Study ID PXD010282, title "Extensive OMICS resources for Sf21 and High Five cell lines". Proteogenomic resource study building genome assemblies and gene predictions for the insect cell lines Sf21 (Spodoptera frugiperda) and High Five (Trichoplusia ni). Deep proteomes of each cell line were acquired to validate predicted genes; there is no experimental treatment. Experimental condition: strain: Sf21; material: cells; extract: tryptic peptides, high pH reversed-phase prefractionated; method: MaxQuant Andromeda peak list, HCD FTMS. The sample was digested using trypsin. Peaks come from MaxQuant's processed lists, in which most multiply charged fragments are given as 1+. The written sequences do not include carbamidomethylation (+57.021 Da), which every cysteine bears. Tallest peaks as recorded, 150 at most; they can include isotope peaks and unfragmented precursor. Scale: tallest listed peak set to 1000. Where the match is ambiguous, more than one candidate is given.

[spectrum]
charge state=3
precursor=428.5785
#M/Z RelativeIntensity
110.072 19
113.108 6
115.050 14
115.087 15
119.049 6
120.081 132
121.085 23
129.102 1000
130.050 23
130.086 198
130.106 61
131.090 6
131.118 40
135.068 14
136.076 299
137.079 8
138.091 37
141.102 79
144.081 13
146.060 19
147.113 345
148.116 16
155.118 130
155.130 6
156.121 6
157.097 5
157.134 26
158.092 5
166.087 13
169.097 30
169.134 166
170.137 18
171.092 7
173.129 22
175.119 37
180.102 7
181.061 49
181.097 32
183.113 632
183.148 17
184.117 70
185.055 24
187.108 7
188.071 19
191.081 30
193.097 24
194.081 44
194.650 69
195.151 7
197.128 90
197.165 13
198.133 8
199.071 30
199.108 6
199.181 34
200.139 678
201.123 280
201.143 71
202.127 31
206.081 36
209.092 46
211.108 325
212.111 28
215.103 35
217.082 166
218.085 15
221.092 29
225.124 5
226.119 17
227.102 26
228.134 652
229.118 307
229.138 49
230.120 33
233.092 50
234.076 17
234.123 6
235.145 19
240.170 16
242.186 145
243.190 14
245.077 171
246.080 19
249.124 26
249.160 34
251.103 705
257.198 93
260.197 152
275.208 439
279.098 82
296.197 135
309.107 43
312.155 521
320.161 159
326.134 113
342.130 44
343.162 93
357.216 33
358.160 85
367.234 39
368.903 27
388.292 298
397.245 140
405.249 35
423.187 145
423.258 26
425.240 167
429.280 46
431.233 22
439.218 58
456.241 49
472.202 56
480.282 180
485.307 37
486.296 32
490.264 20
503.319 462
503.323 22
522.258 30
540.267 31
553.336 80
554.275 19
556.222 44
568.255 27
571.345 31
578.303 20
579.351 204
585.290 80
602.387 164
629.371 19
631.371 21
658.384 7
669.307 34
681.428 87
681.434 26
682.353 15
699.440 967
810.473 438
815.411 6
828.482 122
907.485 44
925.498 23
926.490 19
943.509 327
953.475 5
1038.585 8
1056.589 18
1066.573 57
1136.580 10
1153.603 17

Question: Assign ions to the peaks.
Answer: 129.102 y1-18, 130.086 y1-17, 130.106 y1-18 iso1, 131.090 y1-17 iso1, 147.113 y1, 148.116 y1 iso1, 169.134 int PV-28, 170.137 int PV-28 iso1, 187.108 int VD-28, 194.650 y3(2+), 195.151 y3(2+) iso1, 197.128 int PV, 198.133 int PV iso1, 199.108 int EP-28, 200.139 a2, 201.123 int LD-28, 201.143 a2 iso1, 202.127 int LD-28 iso1, 209.092 int EP-18, 211.108 b2-17, 212.111 b2-17 iso1, 215.103 int VD, 217.082 int DE-28, 218.085 int DE-28 iso1, 227.102 int EP, 228.134 b2, 229.118 int LD, 229.138 b2 iso1, 230.120 int LD iso1, 242.186 int IK, 243.190 int IK iso1, 245.077 int DE, 246.080 int DE iso1, 257.198 y2-18, 275.208 y2, 312.155 int PVD, 342.130 int DEP, 343.162 int NLD, 357.216 int DIK, 358.160 int LDE, 388.292 y3, 425.240 int PVDI, 439.218 b4-17, 456.241 b4, 472.202 int NLDE, 485.307 y4-18, 486.296 y4-17, 503.319 y4, 553.336 int PVDIK, 585.290 b5, 602.387 y5, 681.428 y6-18, 699.440 y6, 810.473 y7-18, 828.482 y7, 925.498 y8-18, 926.490 y8-17, 943.509 y8, 1038.585 y9-18, 1056.589 y9, 1153.603 y10-17

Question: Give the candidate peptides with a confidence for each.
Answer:
1) LNLDEPVDIKK	high, 85%
2) LNLDEPVDLKK	very low, 15%
These differ only by I and L, which have the same mass.

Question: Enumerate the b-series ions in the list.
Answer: b2, b4 and b5.

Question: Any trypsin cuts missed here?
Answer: The enzyme failed to cut after K10, giving a count of 1.

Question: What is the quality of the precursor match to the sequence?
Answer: Since the calculated m/z is 428.5784, the error works out to +0.3 ppm.

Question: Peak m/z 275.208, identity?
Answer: m/z 275.208 is labelled y2, which refers to the last 2 residues (KK), charge 1+.